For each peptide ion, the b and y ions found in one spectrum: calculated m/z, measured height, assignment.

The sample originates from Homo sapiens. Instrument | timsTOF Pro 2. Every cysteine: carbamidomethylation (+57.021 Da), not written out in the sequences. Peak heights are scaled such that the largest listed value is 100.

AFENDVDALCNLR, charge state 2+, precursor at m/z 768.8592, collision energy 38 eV
{219.11, 9} b(2)
{288.20, 8} y(2)
{348.16, 11} b(3)
{402.25, 12} y(3)
{462.20, 12} b(4)
{562.28, 42} y(4)
{577.23, 25} b(5)
{675.36, 38} y(5)
{676.29, 16} b(6)
{746.40, 39} y(6)
{791.32, 9} b(7)
{861.42, 100} y(7)
{862.36, 4} b(8)
{960.49, 32} y(8)
{975.44, 7} b(9)
{1075.52, 17} y(9)
{1135.47, 1} b(10)
{1189.56, 9} y(10)
{1249.52, 1} b(11)
{1318.61, 4} y(11)
{1362.60, 2} b(12)
{1465.67, 1} y(12)

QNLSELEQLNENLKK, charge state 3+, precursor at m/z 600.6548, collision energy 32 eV
{243.11, 47} b(2)
{388.29, 47} y(3)
{572.27, 37} b(5)
{614.85, 53} y(10)^2
{631.38, 14} y(5)
{722.89, 100} y(12)^2
{745.42, 37} y(6)
{814.39, 37} b(7)
{836.45, 44} y(14)^2
{858.50, 44} y(7)
{986.56, 17} y(8)
{1115.61, 40} y(9)

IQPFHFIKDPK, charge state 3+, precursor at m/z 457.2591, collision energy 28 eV
{244.17, 68} y(2)
{339.20, 91} b(3)
{359.19, 57} y(3)
{442.75, 100} y(7)^2
{487.29, 47} y(4)
{506.29, 57} b(8)^2
{516.29, 73} y(8)^2
{564.81, 61} y(9)^2
{600.37, 46} y(5)
{623.33, 26} b(5)
{747.44, 9} y(6)
{770.40, 47} b(6)
{884.50, 55} y(7)
{1031.57, 42} y(8)